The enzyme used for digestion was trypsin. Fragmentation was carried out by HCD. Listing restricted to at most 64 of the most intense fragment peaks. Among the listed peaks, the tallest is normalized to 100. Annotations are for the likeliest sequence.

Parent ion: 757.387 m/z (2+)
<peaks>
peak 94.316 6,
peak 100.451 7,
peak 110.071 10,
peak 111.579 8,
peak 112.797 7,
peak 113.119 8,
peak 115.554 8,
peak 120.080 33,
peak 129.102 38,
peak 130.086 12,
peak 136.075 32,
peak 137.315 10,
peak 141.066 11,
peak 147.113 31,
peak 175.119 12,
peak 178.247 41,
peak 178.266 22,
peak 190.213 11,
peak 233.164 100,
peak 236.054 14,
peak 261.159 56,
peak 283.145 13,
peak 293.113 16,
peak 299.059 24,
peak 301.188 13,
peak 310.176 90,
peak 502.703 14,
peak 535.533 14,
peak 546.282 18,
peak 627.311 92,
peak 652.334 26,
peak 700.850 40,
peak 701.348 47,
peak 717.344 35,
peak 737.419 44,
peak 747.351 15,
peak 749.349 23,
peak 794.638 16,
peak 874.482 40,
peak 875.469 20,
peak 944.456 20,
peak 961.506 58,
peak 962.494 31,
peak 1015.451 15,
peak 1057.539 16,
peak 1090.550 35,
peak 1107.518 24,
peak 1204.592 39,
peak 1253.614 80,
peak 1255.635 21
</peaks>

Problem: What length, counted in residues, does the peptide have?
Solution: The peptide is 12 residues long.

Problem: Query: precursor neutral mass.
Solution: (m/z − 1.00728) × 2 = 1512.759 Da.

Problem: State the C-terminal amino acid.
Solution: That is lysine (K).

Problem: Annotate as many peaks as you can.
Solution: 110.071 [immonium H], 120.080 [immonium F], 129.102 [y1-H2O], 130.086 [y1-NH3], 136.075 [immonium Y], 147.113 [y1], 233.164 [a2], 261.159 [b2], 293.113 [int. YE], 310.176 [y2], 627.311 [y10++], 700.850 [y11++], 701.348 [y11++ iso1], 737.419 [y6], 874.482 [y7], 944.456 [b8-H2O], 961.506 [y8], 1057.539 [b9-H2O], 1090.550 [y9], 1204.592 [b10], 1253.614 [y10]

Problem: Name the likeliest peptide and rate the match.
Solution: IFYESHGKLEYK
Estimated probability: 0.99

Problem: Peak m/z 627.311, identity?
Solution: m/z 627.311 is y10++: the last 10 residues (YESHGKLEYK), charge 2+.

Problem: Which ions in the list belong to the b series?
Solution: b2 and b10.

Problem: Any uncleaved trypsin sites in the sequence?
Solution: Cleavage did not occur after K8; the total is 1.